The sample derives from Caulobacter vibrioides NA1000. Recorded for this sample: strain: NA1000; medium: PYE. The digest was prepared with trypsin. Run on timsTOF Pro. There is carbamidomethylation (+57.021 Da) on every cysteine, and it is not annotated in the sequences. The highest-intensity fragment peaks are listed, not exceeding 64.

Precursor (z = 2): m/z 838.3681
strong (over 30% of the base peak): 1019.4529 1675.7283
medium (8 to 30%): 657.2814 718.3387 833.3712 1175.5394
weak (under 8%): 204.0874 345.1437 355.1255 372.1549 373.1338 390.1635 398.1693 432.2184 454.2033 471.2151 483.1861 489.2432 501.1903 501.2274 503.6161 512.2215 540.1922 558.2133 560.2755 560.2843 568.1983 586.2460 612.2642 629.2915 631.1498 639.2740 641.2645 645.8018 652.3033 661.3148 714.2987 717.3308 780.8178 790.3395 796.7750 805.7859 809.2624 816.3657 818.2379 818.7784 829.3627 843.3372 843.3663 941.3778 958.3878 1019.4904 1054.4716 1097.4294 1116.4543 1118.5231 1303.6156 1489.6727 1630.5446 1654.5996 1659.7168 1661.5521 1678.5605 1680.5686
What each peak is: y3 = 432.2184; y4 = 489.2432; y5 = 560.2755; y6 = 661.3148; y7 = 718.3387; y8 = 833.3712; y9 = 1019.4529; y10 = 1118.5231; y11 = 1175.5394; y12^2 = 652.3033; y14 = 1489.6727; b4 = 373.1338; b5 = 501.1903; b6 = 558.2133; b7 = 657.2814; b8 = 843.3663; b9 = 958.3878; b11 = 1116.4543; y9-18^2 = 501.2274; b4-18 = 355.1255; b5-18 = 483.1861; b7-18 = 639.2740; parent-18^2 = 829.3627; parent = 1675.7283
Proposed sequence: ADGEQGVWDGTAGEQR (confidence 0.99)
Chemical formula: C68H102N22O28
Monoisotopic mass: 1674.7234 Da
Error: -1.0 ppm
Intensity explained: 71%
Cleavages seen: 11 of 15
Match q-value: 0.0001
Protein: Conserved hypothetical membrane protein (CCNA_03742, A0A0H3CCC7)
Protein positions: 81-96
Taxon: Caulobacter vibrioides
Order not fixed by the main ion series: A1-D2, G3-E4, E14-R16